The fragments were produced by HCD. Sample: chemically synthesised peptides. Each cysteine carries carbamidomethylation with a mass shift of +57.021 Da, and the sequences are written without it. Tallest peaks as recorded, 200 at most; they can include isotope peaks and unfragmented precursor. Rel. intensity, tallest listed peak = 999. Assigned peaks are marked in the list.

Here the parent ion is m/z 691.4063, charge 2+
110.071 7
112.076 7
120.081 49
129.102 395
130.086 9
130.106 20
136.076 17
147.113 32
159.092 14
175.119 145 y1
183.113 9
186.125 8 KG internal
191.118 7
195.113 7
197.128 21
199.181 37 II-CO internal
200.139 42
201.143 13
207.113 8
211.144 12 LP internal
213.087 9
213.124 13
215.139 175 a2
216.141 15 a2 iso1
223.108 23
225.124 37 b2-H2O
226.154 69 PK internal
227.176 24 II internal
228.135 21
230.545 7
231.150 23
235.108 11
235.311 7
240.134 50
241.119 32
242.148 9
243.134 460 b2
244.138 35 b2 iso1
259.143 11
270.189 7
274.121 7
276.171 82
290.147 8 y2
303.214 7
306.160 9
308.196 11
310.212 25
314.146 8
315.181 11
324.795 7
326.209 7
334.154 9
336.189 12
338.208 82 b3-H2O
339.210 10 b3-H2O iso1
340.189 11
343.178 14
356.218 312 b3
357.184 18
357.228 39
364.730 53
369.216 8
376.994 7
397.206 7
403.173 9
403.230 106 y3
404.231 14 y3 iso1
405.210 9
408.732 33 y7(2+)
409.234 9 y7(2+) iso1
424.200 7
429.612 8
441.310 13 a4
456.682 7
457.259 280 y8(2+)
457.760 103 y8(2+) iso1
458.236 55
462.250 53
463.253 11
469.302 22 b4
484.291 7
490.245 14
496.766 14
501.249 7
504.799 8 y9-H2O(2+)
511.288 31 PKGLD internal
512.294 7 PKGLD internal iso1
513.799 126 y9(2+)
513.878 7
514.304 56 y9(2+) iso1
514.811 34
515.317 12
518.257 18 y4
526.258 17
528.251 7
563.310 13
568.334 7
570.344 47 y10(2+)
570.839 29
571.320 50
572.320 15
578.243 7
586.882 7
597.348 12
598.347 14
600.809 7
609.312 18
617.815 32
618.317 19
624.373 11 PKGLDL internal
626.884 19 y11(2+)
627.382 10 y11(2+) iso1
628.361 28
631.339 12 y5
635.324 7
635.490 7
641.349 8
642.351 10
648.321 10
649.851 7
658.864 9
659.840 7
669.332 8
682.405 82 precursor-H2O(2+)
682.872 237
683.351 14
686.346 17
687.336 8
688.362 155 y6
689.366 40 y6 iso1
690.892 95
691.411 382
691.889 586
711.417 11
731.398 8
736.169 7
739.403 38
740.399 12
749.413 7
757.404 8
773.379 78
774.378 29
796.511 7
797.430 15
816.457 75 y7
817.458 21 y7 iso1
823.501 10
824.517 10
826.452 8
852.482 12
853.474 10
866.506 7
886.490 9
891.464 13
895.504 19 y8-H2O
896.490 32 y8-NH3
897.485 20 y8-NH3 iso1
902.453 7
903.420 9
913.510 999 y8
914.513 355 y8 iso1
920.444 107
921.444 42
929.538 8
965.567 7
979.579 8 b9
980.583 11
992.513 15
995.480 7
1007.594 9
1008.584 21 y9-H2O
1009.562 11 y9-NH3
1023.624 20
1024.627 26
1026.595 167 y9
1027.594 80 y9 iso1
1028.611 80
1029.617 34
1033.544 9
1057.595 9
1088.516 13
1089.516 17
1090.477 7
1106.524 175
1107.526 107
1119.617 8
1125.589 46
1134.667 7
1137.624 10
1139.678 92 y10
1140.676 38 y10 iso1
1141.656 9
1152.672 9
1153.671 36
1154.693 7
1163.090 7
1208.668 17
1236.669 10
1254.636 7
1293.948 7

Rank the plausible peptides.
EIILPKGLDLDR
Confidence: 99%

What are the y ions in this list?
y1, y2, y3, y4, y5, y6, y7, y8, y9, y10 and y11.